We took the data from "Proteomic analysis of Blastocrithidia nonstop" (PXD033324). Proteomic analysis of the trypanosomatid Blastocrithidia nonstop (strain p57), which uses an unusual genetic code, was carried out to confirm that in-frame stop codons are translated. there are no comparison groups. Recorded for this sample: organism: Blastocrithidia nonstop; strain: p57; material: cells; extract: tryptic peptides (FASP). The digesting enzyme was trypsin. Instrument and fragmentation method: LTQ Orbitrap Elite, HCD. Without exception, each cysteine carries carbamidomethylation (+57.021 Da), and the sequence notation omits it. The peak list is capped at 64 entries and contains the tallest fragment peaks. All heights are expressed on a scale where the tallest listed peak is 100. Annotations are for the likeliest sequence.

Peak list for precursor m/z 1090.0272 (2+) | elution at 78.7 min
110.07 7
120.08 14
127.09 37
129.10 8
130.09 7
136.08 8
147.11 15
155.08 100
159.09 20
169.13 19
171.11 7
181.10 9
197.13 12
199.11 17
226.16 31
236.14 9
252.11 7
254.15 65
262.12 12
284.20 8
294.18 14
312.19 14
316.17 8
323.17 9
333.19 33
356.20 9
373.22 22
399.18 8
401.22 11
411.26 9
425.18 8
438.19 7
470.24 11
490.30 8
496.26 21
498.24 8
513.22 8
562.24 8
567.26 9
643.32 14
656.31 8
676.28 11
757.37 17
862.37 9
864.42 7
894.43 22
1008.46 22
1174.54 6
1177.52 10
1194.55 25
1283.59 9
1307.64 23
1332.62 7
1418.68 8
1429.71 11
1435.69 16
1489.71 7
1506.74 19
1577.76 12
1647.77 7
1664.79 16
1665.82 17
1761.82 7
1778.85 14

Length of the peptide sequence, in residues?
18 residues.

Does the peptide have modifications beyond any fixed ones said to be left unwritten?
None.

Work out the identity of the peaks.
147.11 [y1+]; 333.19 [y2+]; 496.26 [y3+]; 643.32 [y4+]; 757.37 [y5+]; 894.43 [y6+]; 1008.46 [y7+]; 1194.55 [y8+]; 1307.64 [y9+]; 1435.69 [y10+]; 1506.74 [y11+]; 1577.76 [y12+]; 1664.79 [y13+]; 1778.85 [y14+]; 155.08 [b2+]; 254.15 [b3+]; 401.22 [b4+]; 129.10 [y1-H2O+]; 130.09 [y1-NH3+]; 316.17 [y2-NH3+]; 1177.52 [y8-NH3+]; 1418.68 [y10-NH3+]; 1489.71 [y11-NH3+]; 1647.77 [y13-NH3+]; 1761.82 [y14-NH3+]; 236.14 [b3-H2O+]; 498.24 [b5-NH3+]; 656.31 [b7-NH3+]; 127.09 [a2+]; 226.16 [a3+]; 373.22 [a4+]; 169.13 [int(PV-CO)]; 197.13 [int(PV)]; 252.11 [int(NH)]; 262.12 [int(FN)]; 399.18 [int(HNF)]; 425.18 [int(NFY)]; 513.22 [int(NHNF)]; 562.24 [int(HNFY)]; 110.07 [H immonium]; 120.08 [F immonium]; 136.08 [Y immonium]; 159.09 [W immonium]

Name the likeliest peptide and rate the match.
GPVFNSAAQLWNHNFYWK, 0.99

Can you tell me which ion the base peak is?
At m/z 155.08: b2+, corresponding to the first 2 residues (GP), charge 1+.

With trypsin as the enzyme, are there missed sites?
No missed cleavages.

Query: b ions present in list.
b2, b3 and b4.